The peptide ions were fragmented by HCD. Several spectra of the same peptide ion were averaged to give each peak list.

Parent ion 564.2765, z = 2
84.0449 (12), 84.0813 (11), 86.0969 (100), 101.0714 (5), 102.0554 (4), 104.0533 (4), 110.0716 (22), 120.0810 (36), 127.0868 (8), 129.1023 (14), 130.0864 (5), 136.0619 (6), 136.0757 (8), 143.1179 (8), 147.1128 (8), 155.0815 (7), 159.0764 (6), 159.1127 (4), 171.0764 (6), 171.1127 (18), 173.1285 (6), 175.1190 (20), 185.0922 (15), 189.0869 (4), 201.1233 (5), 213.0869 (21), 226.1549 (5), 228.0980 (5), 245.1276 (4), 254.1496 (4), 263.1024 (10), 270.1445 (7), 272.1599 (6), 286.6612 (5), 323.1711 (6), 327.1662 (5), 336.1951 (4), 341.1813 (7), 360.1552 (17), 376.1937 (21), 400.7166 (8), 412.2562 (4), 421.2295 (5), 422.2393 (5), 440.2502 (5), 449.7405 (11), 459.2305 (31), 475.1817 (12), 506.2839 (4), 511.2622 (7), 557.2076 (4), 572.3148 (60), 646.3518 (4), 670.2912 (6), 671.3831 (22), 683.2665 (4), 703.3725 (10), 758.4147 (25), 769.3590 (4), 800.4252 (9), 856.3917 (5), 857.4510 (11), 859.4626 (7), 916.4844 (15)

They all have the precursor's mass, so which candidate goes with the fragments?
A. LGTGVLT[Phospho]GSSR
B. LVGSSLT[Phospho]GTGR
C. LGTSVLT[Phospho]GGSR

Result: C, LGTSVLT[Phospho]GGSR.

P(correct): 98%
Marked peaks:
- 86.10: Imm-L/I
- 143.12: a(2)+
- 159.08: int GT
- 171.08: int TS-H2O
- 171.11: b(2)+
- 175.12: y(1)+
- 189.09: int TS
- 245.13: y(2)-NH3+
- 254.15: b(3)-H2O+
- 272.16: b(3)+
- 286.66: y(6)-H3PO4++
- 336.20: y(7)-H3PO4++
- 341.18: b(4)-H2O+
- 376.19: y(4)+
- 440.25: b(5)-H2O+
- 459.23: y(5)-H3PO4+
- 557.21: y(5)+
- 572.31: y(6)-H3PO4+
- 670.29: y(6)+
- 671.38: y(7)-H3PO4+
- 758.41: y(8)-H3PO4+
- 769.36: y(7)+
- 856.39: y(8)+
- 859.46: y(9)-H3PO4+
- 916.48: y(10)-H3PO4+